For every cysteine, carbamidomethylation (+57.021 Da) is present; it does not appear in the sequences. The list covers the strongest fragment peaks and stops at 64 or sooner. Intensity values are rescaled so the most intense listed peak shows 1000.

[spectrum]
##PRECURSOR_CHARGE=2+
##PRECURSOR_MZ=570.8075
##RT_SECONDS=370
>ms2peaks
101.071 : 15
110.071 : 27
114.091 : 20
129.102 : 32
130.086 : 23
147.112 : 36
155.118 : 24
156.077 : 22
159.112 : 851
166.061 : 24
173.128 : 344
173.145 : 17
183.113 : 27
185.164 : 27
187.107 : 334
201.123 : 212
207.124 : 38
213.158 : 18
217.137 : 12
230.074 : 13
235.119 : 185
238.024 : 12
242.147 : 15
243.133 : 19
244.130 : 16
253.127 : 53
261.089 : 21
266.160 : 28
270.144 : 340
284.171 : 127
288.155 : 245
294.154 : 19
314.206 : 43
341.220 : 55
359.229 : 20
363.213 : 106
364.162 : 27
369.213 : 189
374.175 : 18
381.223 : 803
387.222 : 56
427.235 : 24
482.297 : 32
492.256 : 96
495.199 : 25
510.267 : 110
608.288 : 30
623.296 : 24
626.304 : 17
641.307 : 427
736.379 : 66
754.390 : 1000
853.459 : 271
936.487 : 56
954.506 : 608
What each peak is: 110.071 is imm(H); 129.102 is y1-H2O; 130.086 is y1-NH3; 147.112 is y1; 159.112 is a2; 173.128 is int VT-CO; 183.113 is int VT-H2O; 185.164 is int VI-CO; 187.107 is b2; 201.123 is int VT; 207.124 is int PH-CO; 213.158 is int VI; 235.119 is int PH; 261.089 is int ME; 266.160 is y2-H2O; 270.144 is b3-H2O; 284.171 is y2; 288.155 is b3; 314.206 is int TVI; 359.229 is a4; 363.213 is y3-H2O; 364.162 is int EPH; 369.213 is b4-H2O; 374.175 is int IME; 381.223 is y3; 387.222 is b4; 427.235 is y7^2+; 482.297 is b5-H2O; 492.256 is y4-H2O; 495.199 is int MEPH; 510.267 is y4; 623.296 is y5-H2O; 641.307 is y5; 736.379 is y6-H2O; 754.390 is y6; 853.459 is y7; 936.487 is y8-H2O; 954.506 is y8
Leading candidate: SVTVIMEPHK (firm)
Formula: C50H85N13O15S
Bond coverage: 8 of 9
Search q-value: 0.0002

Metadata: Digest: trypsin. Spectra were acquired on Orbitrap Fusion Lumos.